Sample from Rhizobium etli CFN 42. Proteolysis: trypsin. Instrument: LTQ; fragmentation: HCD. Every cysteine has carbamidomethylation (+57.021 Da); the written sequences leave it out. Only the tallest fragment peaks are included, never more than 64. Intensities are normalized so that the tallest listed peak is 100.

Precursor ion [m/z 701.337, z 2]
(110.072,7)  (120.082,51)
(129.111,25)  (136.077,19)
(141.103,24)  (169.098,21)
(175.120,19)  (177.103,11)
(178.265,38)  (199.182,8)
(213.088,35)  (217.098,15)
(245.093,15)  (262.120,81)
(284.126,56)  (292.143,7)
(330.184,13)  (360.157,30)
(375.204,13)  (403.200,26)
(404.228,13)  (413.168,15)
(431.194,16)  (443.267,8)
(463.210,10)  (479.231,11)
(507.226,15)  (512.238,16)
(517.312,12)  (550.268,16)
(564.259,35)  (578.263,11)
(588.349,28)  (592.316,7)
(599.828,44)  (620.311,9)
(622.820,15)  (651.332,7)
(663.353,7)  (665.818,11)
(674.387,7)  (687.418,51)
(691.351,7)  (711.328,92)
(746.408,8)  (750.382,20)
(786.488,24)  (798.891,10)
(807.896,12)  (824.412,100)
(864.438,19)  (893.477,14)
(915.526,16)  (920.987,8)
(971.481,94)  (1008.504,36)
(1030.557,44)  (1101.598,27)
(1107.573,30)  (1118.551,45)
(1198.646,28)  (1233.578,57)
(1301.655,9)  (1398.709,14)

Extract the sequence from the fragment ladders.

From precursor m/z 701.337 and charge 2+, the neutral mass comes to 1400.659 Da.

The y-ion series, read from the C-terminus, with a start of 19.018 (water plus a proton):
y1 175.120: +156.102 = R
y3 463.210: +288.090 = a gap (could be C(+57.02) + Q, in either order)
y4 564.259: +101.049 = T
y5 711.328: +147.069 = F
y6 824.412: +113.084 = L/I
y7 971.481: +147.069 = F
y8 1118.551: +147.070 = F
y9 1233.578: +115.027 = D
Intact peptide (MH+) less the final y ion: 168.09 = a gap (could be A + P, in either order)

In the b series, reading runs from the N-terminus and begins at a proton (1.007):
b2 169.098: +168.091 = a gap (could be A + P, in either order)
b3 284.126: +115.028 = D
b4 431.194: +147.068 = F
b5 578.263: +147.069 = F
b6 691.351: +113.088 = L/I

These singly charged ions give only part of the sequence: <gap 168.091>DFFLFT<gap 288.090>R. I and L are not distinguished.

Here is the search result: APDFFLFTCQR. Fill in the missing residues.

- AP: calculated 168.090, observed 168.091
- C(cam)Q: calculated 288.089, observed 288.090
The peptide's calculated mass is 1400.655 Da.

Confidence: very strong, 99%
Annotated peaks:
- immonium F, 120.082
- a2, 141.103
- b2, 169.098
- y1, 175.120
- internal PD, 213.088
- b3, 284.126
- internal PDF, 360.157
- a4, 403.200
- b4, 431.194
- y3, 463.210
- internal PDFF, 507.226
- a5, 550.268
- y4, 564.259
- b5, 578.263
- internal PDFFL, 620.311
- a6, 663.353
- y10++, 665.818
- b6, 691.351
- y5, 711.328
- y6, 824.412
- y7, 971.481
- y8, 1118.551
- y9, 1233.578
Probably mixed in: GFPADEVVALASAR, charge 2, m/z 701.87; its peaks: y4 404.228, y5 517.312, y6 588.349, y7 687.418, y8 786.488, y9 915.526, y10 1030.557, y11 1101.598, y12 1198.646